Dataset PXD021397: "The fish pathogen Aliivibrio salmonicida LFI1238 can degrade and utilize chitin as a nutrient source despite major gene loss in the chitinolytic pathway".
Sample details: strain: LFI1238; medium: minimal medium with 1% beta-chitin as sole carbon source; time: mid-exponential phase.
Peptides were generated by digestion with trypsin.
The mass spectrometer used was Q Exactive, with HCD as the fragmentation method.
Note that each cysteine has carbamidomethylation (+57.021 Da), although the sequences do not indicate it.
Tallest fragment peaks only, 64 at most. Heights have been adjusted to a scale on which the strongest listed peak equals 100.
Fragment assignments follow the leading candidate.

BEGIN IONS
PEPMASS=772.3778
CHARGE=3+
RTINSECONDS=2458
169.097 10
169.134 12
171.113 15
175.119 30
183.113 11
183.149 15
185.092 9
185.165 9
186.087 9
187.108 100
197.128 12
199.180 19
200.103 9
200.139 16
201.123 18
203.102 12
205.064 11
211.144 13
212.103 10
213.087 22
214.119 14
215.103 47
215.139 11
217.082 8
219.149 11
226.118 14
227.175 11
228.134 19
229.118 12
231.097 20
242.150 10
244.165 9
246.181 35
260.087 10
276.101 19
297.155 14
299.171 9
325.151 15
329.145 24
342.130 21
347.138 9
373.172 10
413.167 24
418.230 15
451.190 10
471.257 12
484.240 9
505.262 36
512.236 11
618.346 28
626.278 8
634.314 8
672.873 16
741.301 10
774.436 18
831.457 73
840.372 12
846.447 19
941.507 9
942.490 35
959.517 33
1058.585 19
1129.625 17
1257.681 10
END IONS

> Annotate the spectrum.
y2 +VK (246.181), y4 +GD (418.230), y5 +S (505.262), y6 +L (618.346), y8 +GV (774.436), y9 +G (831.457), y10 +Q (959.517), y11 +V (1058.585), y12 +A (1129.625), y14 +GA (1257.681), b2 +DV (215.103), b3 +N (329.145), b7 (741.301), b8 +V (840.372), y10-H2O (941.507), y10-NH3 (942.490), y10-H2O++ (471.257), a2 (187.108), internal AV (171.113), internal LS-H2O (183.113), internal PD-CO (185.092), internal QG (186.087), internal GAA (200.103), internal VQ-CO (200.139), internal LS (201.123), internal M(ox)G (205.064), internal NP (212.103), internal PD (213.087), internal VN (214.119), internal VQ (228.134), internal AVA (242.150), internal SGD (260.087), internal AM(ox)G (276.101), internal AVQ (299.171), internal PDE (342.130), internal AM(ox)GA (347.138), internal LSGD (373.172), internal PDEA (413.167), internal PDEAV (512.236)

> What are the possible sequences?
{"DVNPDEAVAM(ox)GAAVQGGVLSGDVK": "near certain"}

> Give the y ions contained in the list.
y2, y4, y5, y6, y8, y9, y10, y11, y12 and y14.